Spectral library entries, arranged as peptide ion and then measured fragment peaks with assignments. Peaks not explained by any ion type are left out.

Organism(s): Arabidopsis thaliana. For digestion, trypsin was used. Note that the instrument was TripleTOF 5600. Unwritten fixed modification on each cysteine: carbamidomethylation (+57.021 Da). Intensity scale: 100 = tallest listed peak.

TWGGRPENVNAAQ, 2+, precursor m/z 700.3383
130.050	17	y1-NH3
147.076	29	y1
218.117	26	y2
260.141	32	a2
288.139	19	b2
541.261	6	b5-NH3
558.287	11	b5
591.787	23	b11^2
627.308	27	b12^2
784.367	14	b7
824.391	20	y8-H2O
842.406	9	y8
898.413	21	b8
969.491	24	a9
997.487	26	b9
1095.531	8	y11-NH3
1111.538	12	b10
1112.542	66	y11
1154.577	36	a11
1182.563	60	b11
1235.588	9	b12-H2O
1253.598	100	b12
Est. probability: 0.99

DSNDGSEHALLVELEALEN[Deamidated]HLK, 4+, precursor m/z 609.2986
102.057	44	imm. E
133.088	100	y3^3
147.114	28	y1
175.074	33	a2
364.125	53	internal EN[Deamidated]H-H2O
382.141	34	internal EN[Deamidated]H
397.259	56	y3
512.287	61	y4
604.796	28	precursor-H2O^4
641.330	61	y5
648.348	28	y11^2
706.702	28	y19^3
754.407	67	y6
807.437	33	y7-H2O
825.460	78	y7
842.287	33	b8
913.338	23	b9
936.469	61	y8-H2O
937.454	22	y8-NH3
954.486	67	y8
1009.398	33	b10-NH3
1026.422	39	b10
Est. probability: 0.98

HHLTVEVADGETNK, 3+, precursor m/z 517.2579
110.072	18	imm. H
129.101	18	y1-H2O
261.154	18	y2
275.125	64	b2
359.193	19	b6^2
362.201	30	y3
370.196	37	b3-H2O
388.210	21	b3
471.244	43	b4-H2O
548.268	55	y5
570.311	21	b5-H2O
588.322	21	b5
645.301	12	b12^2
663.293	76	y6
717.362	100	b6
734.337	64	y7
816.446	22	b7
833.395	24	y8
Est. probability: 0.99

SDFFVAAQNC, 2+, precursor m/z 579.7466
120.083	94	imm. F
133.042	29	imm. C(cam)
179.049	23	y1
200.106	18	internal AQ
203.065	47	b2
293.093	76	y2
350.137	100	b3
421.150	18	y3
492.196	29	y4
497.202	41	b4
546.198	18	y5-NH3
563.220	35	y5
596.275	65	b5
662.295	18	y6
667.305	18	b6
Est. probability: 0.99

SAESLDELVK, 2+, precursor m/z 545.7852
130.085	12	y1-NH3
131.082	56	a2
147.113	9	y1
159.074	18	b2
201.122	9	internal SL
229.118	12	internal LD
245.076	18	internal DE
246.186	15	y2
288.115	9	b3
358.163	32	internal LDE
488.306	20	y4
603.325	29	y5
732.316	6	b7
803.449	100	y7
914.476	18	y8-H2O
932.491	53	y8
Est. probability: 0.99